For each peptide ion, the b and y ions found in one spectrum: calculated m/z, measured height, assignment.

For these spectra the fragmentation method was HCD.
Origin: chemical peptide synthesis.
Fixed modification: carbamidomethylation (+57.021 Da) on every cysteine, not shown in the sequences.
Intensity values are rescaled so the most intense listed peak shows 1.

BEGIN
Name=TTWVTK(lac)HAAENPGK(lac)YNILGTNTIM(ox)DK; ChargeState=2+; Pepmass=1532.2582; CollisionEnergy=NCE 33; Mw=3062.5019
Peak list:
389.18=0.27 <b3>
409.18=0.78 <y3>
838.40=0.36 <y7>
895.42=0.69 <y8>
926.47=0.65 <b7>
997.51=0.97 <b8>
1068.55=0.34 <b9>
1197.59=0.75 <b10>
1311.63=1.00 <b11>
1752.88=0.30 <y15>
END

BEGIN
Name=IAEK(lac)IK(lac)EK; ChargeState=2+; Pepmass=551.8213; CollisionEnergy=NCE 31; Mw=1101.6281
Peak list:
147.11=0.47 <y1>
185.13=0.82 <b2>
276.16=0.18 <y2>
295.18=0.02 <y4^2>
314.17=0.06 <b3>
395.24=0.06 <y5^2>
414.25=0.01 <b6^2>
459.76=0.13 <y6^2>
476.27=0.82 <y3>
495.28=0.11 <y7^2>
514.29=0.21 <b4>
589.36=0.59 <y4>
627.37=0.03 <b5>
789.47=0.42 <y5>
827.49=0.03 <b6>
918.51=0.95 <y6>
956.53=0.01 <b7>
989.55=1.00 <y7>
END

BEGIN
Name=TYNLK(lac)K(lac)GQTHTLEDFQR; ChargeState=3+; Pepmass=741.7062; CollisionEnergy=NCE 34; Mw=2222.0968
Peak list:
175.12=0.51 <y1>
265.12=0.78 <b2>
303.18=0.10 <y2>
379.16=0.59 <b3>
450.25=0.90 <y3>
492.25=0.09 <b4>
523.26=0.16 <y8^2>
565.27=0.47 <y4>
573.78=0.10 <y9^2>
637.81=0.04 <y10^2>
666.32=0.60 <y11^2>
692.36=0.08 <b5>
694.32=0.46 <y5>
766.38=1.00 <y12^2>
807.40=0.56 <y6>
866.44=0.84 <y13^2>
908.45=0.88 <y7>
922.98=0.31 <y14^2>
949.50=0.03 <b7>
980.00=0.35 <y15^2>
1045.51=0.72 <y8>
1146.55=0.56 <y9>
1274.61=0.13 <y10>
1331.63=0.87 <y11>
1531.75=0.39 <y12>
1731.87=0.06 <y13>
END

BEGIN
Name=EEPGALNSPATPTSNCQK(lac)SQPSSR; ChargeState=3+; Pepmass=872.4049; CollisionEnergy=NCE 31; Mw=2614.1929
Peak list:
175.12=0.09 <y1>
259.09=0.02 <b2>
262.15=0.06 <y2>
349.18=0.04 <y3>
413.17=0.01 <b4>
446.24=1.00 <y4>
484.20=0.06 <b5>
495.25=0.02 <y8^2>
574.29=0.12 <y5>
597.29=0.06 <b6>
661.33=0.31 <y6>
711.33=0.04 <b7>
774.86=0.02 <y13^2>
798.36=0.06 <b8>
861.44=0.17 <y7>
895.42=0.01 <b9>
966.45=0.03 <b10>
977.94=0.02 <b18^2>
989.50=0.10 <y8>
1067.50=0.11 <b11>
1134.02=0.01 <b21^2>
1179.06=0.04 <y22^2>
1265.60=0.02 <b13>
1352.63=0.01 <b14>
1466.68=0.01 <b15>
END

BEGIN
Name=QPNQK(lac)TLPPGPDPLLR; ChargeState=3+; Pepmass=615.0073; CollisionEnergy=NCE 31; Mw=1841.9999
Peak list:
175.12=0.39 <y1>
226.12=0.06 <b2>
249.67=0.03 <y4^2>
288.20=0.03 <y2>
334.67=0.03 <b5^2>
340.16=0.09 <b3>
355.71=0.02 <y6^2>
384.22=0.05 <y7^2>
385.20=0.18 <b6^2>
401.29=0.01 <y3>
432.75=0.20 <y8^2>
441.74=0.01 <b7^2>
468.22=0.09 <b4>
481.28=1.00 <y9^2>
498.34=0.82 <y4>
567.30=0.01 <b10^2>
613.37=0.01 <y5>
615.83=0.19 <b11^2>
668.34=0.08 <b5>
710.42=0.10 <y6>
767.44=0.19 <y7>
769.38=0.14 <b6>
778.41=0.02 <b14^2>
864.49=0.65 <y8>
882.47=0.21 <b7>
961.55=0.40 <y9>
1074.63=0.01 <y10>
END

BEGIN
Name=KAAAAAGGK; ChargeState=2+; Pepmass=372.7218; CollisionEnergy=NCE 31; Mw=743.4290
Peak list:
147.11=0.48 <y1>
200.14=0.19 <b2>
202.12=0.09 <y5^2>
204.13=0.20 <y2>
237.64=0.01 <y6^2>
261.16=0.09 <y3>
271.18=0.17 <b3>
299.67=0.08 <b8^2>
332.19=0.13 <y4>
342.21=0.01 <b4>
403.23=0.77 <y5>
474.27=1.00 <y6>
484.29=0.02 <b6>
541.31=0.38 <b7>
545.30=0.63 <y7>
END

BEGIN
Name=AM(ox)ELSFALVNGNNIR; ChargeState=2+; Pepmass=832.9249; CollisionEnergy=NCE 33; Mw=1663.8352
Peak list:
175.12=0.26 <y1>
219.08=0.39 <b2>
288.20=0.04 <y2>
348.12=0.53 <b3>
402.25=0.03 <y3>
461.21=0.09 <b4>
516.29=0.03 <y4>
548.24=0.02 <b5>
573.31=0.18 <y5>
687.35=0.52 <y6>
695.31=0.03 <b6>
766.34=0.03 <b7>
786.42=0.56 <y7>
797.41=0.03 <y14^2>
879.43=0.01 <b8>
899.51=0.59 <y8>
970.54=0.65 <y9>
1117.61=0.59 <y10>
1204.64=1.00 <y11>
1317.73=0.24 <y12>
1446.77=0.24 <y13>
END